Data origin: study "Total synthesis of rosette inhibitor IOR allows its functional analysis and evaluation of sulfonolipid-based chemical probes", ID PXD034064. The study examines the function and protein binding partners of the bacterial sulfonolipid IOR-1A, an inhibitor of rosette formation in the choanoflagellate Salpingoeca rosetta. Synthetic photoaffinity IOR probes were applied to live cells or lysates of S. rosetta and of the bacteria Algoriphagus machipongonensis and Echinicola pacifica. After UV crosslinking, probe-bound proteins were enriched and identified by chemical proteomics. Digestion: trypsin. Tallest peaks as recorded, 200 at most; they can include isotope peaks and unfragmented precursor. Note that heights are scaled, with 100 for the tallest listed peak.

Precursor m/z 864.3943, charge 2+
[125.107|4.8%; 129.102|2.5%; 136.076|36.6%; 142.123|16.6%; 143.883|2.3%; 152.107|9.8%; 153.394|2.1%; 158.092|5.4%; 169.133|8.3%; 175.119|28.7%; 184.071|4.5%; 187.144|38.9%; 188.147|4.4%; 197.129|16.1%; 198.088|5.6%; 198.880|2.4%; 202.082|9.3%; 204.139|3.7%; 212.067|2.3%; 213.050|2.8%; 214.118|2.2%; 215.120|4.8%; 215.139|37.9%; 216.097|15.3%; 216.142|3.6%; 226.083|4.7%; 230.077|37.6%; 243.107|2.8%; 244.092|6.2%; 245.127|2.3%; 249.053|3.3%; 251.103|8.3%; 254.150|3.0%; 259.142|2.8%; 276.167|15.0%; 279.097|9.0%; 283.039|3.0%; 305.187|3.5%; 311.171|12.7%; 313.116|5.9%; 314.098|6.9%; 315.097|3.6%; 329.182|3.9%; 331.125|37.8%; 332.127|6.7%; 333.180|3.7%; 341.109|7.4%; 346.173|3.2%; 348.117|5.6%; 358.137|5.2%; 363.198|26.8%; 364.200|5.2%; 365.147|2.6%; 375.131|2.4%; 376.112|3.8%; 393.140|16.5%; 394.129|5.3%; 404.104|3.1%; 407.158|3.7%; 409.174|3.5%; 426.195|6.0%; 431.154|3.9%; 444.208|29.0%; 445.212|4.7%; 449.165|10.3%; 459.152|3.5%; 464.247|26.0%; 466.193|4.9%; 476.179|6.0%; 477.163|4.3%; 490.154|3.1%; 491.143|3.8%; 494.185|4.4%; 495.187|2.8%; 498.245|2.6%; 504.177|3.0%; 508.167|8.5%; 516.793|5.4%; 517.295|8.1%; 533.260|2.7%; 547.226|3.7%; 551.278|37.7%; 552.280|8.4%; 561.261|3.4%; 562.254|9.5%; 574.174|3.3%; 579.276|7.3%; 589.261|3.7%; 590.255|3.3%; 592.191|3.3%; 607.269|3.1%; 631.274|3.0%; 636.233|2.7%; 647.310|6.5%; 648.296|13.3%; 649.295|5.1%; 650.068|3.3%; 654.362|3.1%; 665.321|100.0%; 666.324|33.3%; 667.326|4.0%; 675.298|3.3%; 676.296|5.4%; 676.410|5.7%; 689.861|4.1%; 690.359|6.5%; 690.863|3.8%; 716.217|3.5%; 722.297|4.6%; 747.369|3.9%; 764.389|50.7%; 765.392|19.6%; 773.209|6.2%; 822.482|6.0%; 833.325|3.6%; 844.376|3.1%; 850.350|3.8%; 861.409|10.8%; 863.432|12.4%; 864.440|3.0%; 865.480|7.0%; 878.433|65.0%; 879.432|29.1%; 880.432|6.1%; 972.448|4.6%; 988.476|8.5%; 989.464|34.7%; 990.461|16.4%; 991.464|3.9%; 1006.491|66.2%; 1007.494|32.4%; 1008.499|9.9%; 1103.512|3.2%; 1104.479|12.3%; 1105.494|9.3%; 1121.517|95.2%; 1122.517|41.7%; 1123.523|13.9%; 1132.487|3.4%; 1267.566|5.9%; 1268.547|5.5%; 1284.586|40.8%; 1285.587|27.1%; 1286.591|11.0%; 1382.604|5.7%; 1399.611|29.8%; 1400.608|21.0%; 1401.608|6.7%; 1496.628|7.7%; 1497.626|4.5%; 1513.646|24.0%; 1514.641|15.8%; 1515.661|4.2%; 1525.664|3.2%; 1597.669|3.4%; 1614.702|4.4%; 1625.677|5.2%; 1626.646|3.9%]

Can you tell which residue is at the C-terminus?
Arginine, i.e. R.

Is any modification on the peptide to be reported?
Modifications to report: none.

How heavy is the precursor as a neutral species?
Multiplying (m/z − 1.00728) by 2 gives a neutral mass of 1726.774 Da.

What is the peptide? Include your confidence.
LTNDYDQNVNSTSTR
Estimated confidence: 0.99

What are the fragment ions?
{"665.321": "y6", "1121.517": "y10", "1006.491": "y9", "878.433": "y8", "764.389": "y7", "1122.517": "y10 M+1", "1284.586": "y11", "187.144": "a2", "215.139": "b2", "331.125": "internal TND", "551.278": "y5", "230.077": "internal ND", "136.076": "Y immonium", "989.464": "y9-NH3", "666.324": "y6 M+1", "1007.494": "y9 M+1", "1399.611": "y12", "879.432": "y8 M+1", "444.208": "b4", "175.119": "y1", "1285.587": "y11 M+1", "363.198": "y3", "464.247": "y4", "1513.646": "y13", "1400.608": "y12 M+1", "765.392": "y7 M+1", "393.140": "internal NDY", "990.461": "y9-NH3 M+1", "197.129": "b2-H2O", "1514.641": "y13 M+1", "216.097": "internal TN", "276.167": "y2", "1123.523": "y10 M+2", "648.296": "y6-NH3", "311.171": "b3-H2O", "1286.591": "y11 M+2", "861.409": "y8-NH3", "1008.499": "y9 M+2", "202.082": "internal NS", "279.097": "internal DY", "988.476": "y9-H2O", "508.167": "internal NDYD", "552.280": "y5 M+1", "251.103": "internal DY-CO", "1496.628": "y13-NH3", "579.276": "a5", "1401.608": "y12 M+2", "332.127": "internal TND M+1", "647.310": "y6-H2O", "244.092": "internal DQ", "880.432": "y8 M+2", "426.195": "b4-H2O", "313.116": "internal TND-H2O", "1267.566": "y11-NH3", "198.088": "internal TN-H2O", "158.092": "y1-NH3", "364.200": "y3 M+1", "358.137": "internal DQN", "649.295": "y6-NH3 M+1", "445.212": "b4 M+1", "722.297": "b6", "1497.626": "y13-NH3 M+1", "184.071": "internal NS-H2O", "188.147": "a2 M+1", "494.185": "internal TNDY", "1614.702": "y14", "667.326": "y6 M+2", "329.182": "b3", "991.464": "y9-NH3 M+2", "747.369": "y7-NH3", "850.350": "b7", "407.158": "internal YDQ", "589.261": "b5-H2O", "216.142": "b2 M+1", "833.325": "b7-NH3", "1597.669": "y14-NH3", "561.261": "y10 2+", "346.173": "y3-NH3", "1103.512": "y10-H2O", "607.269": "b5", "259.142": "y2-NH3", "495.187": "internal TNDY M+1", "243.107": "internal QN", "214.118": "internal NV"}